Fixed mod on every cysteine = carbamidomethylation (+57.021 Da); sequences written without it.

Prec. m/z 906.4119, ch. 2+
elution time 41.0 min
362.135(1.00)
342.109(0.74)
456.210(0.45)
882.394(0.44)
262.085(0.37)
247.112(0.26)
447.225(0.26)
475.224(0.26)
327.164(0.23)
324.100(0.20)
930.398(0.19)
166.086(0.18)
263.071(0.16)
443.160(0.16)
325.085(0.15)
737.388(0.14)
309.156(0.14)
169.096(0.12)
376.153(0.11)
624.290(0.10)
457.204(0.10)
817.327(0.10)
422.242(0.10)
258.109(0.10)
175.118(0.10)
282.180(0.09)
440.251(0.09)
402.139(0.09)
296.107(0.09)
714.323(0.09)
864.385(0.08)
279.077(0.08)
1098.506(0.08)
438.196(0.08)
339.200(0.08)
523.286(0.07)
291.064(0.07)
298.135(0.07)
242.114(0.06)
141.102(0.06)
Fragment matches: 362.14 -> b3 | 342.11 -> y2 | 456.21 -> internal PTQE | 882.39 -> y8 | 262.09 -> internal TC | 247.11 -> b2 | 447.23 -> a4 | 475.22 -> b4 | 327.16 -> internal PTQ | 324.10 -> y2-18 | 263.07 -> internal M[+15.9949]D | 443.16 -> y3 | 309.16 -> internal PTQ-18 | 169.10 -> internal PA | 376.15 -> internal M[+15.9949]DL | 457.20 -> b4-18 | 258.11 -> internal QE | 282.18 -> internal PAL | 440.25 -> internal LPTQ | 714.32 -> y6 | 864.39 -> y8-18 | 1098.51 -> b10 | 339.20 -> internal PALG | 141.10 -> internal PA-28
Possible sequences:
  VM[+15.9949]DLPTQEPALGTTCY, fairly confident
Formula: C77H122N18O28S2 | Precursor error: -1.4 ppm | Explained intensity: 77% | Source protein: Prostate-specific antigen (KLK3, P07288) | Protein's organism: Homo sapiens | Precursor neutral mass: 1810.809 Da | Cleavage: one end was not made by the enzyme

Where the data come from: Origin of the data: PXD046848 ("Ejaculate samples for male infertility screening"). This one is from Homo sapiens. Recorded for this sample: material: spermatozoa; clinical group: healthy normozoospermic fertile. Protease: trypsin. Source instrument: Q Exactive HF.